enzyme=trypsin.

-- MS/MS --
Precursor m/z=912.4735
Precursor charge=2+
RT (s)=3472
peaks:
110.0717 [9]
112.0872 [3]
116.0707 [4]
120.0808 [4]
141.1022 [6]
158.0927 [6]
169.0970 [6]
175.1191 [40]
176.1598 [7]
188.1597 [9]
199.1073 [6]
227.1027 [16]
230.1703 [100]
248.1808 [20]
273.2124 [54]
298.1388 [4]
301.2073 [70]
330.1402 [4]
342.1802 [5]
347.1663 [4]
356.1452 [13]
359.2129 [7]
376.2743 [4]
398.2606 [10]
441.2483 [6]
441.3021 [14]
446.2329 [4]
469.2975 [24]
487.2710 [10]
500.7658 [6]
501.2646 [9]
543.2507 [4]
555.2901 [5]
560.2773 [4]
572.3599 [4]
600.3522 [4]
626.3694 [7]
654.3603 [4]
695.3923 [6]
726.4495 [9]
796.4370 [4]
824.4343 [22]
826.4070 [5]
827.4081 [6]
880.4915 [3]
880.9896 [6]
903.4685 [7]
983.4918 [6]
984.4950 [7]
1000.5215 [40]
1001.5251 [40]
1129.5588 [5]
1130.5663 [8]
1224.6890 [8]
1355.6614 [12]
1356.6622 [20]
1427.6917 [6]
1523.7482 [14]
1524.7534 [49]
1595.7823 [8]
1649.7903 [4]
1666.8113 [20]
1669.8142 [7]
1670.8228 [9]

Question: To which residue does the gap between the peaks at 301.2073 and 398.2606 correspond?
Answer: They sit 97.0533 apart, and that matches proline (P) (residue mass 97.0528).

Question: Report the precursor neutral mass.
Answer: 1822.932 Da, where the mass equals 2 times (m/z − 1.00728).

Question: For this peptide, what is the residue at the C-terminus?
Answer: Arginine, R.

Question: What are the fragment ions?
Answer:
  175.1191 y1 +R
  347.1663 y3 +GD
  446.2329 y4 +V
  560.2773 y5 +N
  903.4685 y8 +PFV
  1000.5215 y9 +P
  500.7658 y9^2+
  1129.5588 y10 +E
  1355.6614 y12 +PE
  1523.7482 y14 +PA
  301.2073 b1 +(+229.16)-A
  398.2606 b2 +P
  469.2975 b3 +A
  695.3923 b5 +PE
  824.4343 b6 +E
  158.0927 y1-NH3
  330.1402 y3-NH3
  543.2507 y5-NH3
  983.4918 y9-NH3
  273.2124 a1
  441.3021 a3
  796.4370 a6
  141.1022 internal-PA-CO
  169.0970 internal-PA
  199.1073 internal-PE-CO
  227.1027 internal-PE
  298.1388 internal-APE
  342.1802 internal-PPF
  356.1452 internal-PEE
  441.2483 internal-PPFV
  555.2901 internal-PPFVN
  654.3603 internal-PPFVNV
  112.0872 immonium R-NH3
  120.0808 immonium F
  230.1703 whole tag
  984.4950 y9-NH3 iso1
  1001.5251 y9 iso1

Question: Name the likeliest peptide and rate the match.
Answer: (+229.16)-APAPEEPPFVNVGDR
Probability: 99%

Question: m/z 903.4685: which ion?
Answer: That peak, m/z 903.4685, is y8: the last 8 residues (PFVNVGDR), charge 1+.